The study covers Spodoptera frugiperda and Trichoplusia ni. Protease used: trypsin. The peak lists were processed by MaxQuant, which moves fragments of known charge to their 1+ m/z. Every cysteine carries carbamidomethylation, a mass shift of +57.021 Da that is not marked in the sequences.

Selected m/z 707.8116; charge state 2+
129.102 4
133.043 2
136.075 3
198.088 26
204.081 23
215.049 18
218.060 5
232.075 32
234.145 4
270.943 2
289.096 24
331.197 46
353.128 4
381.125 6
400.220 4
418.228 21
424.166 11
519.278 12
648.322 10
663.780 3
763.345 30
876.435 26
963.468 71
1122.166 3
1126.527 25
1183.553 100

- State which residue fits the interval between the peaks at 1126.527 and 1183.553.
  The spacing of 57.026 matches glycine (G), whose residue mass is 57.021.

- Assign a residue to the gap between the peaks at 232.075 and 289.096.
  The residue mass of glycine (G) is 57.021, which matches the gap of 57.021.

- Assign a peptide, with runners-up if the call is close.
  ACGYSLDETSPSK, very high, 99%

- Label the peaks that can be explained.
  y1-H2O+ at 129.10; C(cam) immonium at 133.04; Y immonium at 136.08; a2+ at 204.08; internal CG at 218.06; b2+ at 232.08; y2+ at 234.15; b3+ at 289.10; y3+ at 331.20; internal CGY at 381.13; y4-H2O+ at 400.22; y4+ at 418.23; y5+ at 519.28; y6+ at 648.32; y12-NH3++ at 663.78; y7+ at 763.35; y8+ at 876.44; y9+ at 963.47; y10+ at 1126.53; y11+ at 1183.55